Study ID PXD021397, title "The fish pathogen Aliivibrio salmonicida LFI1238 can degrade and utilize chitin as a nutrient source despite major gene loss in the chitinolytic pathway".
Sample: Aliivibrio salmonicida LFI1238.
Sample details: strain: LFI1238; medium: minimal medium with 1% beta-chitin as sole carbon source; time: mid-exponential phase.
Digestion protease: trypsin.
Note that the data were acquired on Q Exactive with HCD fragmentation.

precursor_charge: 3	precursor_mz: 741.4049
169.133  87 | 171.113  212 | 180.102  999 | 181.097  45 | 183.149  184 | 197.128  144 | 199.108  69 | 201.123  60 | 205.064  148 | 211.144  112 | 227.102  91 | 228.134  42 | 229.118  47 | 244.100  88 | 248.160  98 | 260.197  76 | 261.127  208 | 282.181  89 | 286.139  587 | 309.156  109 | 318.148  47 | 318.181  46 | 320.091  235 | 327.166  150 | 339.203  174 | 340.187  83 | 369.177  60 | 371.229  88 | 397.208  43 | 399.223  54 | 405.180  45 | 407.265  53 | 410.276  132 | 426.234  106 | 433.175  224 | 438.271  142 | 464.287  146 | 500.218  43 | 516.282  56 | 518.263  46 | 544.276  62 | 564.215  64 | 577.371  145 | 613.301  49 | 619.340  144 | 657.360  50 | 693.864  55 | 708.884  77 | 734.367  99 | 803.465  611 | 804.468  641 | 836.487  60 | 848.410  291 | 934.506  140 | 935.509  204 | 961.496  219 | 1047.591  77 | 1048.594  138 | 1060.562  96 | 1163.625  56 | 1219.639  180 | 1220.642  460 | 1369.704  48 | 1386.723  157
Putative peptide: GLDLPIAGVPTQVINDGNSITK [probable]
Explained intensity: 31%
Bonds covered: 10 of 21
Protein match: Na(+)-translocating NADH-quinone reductase subunit A (nqrA, B6EIC3)
Residues: 7-28
Taxon: Aliivibrio salmonicida
Peak labels:
286.139 b3
848.410 y8
961.496 y9
171.113 b2
339.203 internal-PIAG
1386.723 y13
327.166 internal-PTQ
619.340 y6
438.271 internal-PIAGV
309.156 internal-PTQ-H2O
426.234 internal-VPTQ
734.367 y7
248.160 y2
1060.562 y10
282.181 internal-PIA
371.229 a4
836.487 b9
693.864 y13++
399.223 b4
1369.704 y13-NH3
228.134 internal-AGV
Probable co-eluting peptide: IM[Oxidation]GDLMPELGFLK/2 at m/z 740.38, with y2 260.197, b2 261.127, b3 318.148, y3 407.265, b4 433.175, y4 464.287, y5 577.371, y7 803.465, y8 934.506, y9 1047.591, y11 1219.639